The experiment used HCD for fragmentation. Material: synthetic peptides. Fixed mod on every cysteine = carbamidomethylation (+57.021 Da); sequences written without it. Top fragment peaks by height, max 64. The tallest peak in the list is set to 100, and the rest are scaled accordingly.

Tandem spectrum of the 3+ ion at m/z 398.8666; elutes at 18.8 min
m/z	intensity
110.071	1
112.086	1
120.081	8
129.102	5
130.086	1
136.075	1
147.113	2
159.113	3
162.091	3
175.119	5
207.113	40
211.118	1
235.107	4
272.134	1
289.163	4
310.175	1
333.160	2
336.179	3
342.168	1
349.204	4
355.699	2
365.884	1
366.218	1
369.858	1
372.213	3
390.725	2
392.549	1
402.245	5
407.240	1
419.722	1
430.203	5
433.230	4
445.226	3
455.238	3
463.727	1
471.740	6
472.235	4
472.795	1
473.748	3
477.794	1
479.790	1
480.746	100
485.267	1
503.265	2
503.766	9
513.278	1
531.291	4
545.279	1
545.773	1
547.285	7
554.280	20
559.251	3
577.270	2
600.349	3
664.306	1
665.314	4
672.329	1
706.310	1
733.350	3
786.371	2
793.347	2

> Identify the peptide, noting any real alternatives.
- SFARSDELNR: firm, 99%

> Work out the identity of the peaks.
480.746 y8²⁺ | 207.113 a2 | 554.280 y9²⁺ | 120.081 imm F | 471.740 y8-H2O²⁺ | 402.245 y3 | 175.119 y1 | 430.203 int. ARSD | 531.291 y4 | 472.235 y8-NH3²⁺ | 289.163 y2 | 235.107 b2 | 733.350 y6 | 445.226 y7²⁺ | 793.347 b7 | 272.134 y2-NH3 | 545.773 y9-NH3²⁺ | 545.279 y9-H2O²⁺ | 513.278 y4-H2O | 369.858 y9³⁺ | 664.306 b6 | 112.086 imm R-NH3